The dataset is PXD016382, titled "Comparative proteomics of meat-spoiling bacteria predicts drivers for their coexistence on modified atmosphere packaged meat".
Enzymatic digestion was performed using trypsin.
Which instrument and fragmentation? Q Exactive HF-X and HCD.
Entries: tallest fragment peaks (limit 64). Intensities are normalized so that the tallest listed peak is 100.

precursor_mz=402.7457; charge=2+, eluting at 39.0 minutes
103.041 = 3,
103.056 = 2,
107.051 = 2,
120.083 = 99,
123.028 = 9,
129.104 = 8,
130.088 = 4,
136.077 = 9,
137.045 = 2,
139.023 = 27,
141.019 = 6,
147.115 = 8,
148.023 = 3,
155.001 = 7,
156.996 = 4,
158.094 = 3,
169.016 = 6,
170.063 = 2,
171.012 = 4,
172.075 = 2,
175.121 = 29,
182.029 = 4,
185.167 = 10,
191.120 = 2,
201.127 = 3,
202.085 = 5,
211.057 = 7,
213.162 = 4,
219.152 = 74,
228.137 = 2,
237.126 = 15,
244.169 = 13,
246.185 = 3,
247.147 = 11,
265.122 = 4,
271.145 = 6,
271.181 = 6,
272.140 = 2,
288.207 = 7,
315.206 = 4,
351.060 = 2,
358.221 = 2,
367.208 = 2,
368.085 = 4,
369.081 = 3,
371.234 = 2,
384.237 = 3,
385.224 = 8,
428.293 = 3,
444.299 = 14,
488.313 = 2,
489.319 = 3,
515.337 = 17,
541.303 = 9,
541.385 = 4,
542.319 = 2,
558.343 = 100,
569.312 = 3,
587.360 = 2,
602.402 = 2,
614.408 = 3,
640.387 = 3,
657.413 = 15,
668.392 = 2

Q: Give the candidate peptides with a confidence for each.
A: FVNGVLR (high)

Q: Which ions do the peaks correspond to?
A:
- y1, 175.121
- y2, 288.207
- y4, 444.299
- y5, 558.343
- y6, 657.413
- b2, 247.147
- y1-NH3, 158.094
- y2-NH3, 271.181
- y6-NH3, 640.387
- a2, 219.152
- internal NG, 172.075
- internal VL-CO, 185.167
- internal VL, 213.162
- internal VNG, 271.145
- imm F, 120.083

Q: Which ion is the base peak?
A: That's y5 at m/z 558.343, in other words the last 5 residues (NGVLR), charge 1+.

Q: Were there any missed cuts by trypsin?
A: Missed cleavages: none.

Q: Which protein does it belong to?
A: 16S rRNA (cytosine(967)-C(5))-methyltransferase (rsmB, A0AAW8R7F2, Carnobacterium divergens), residues 128 to 134; it is shared, with other genes numbering 2.

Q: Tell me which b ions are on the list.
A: b2.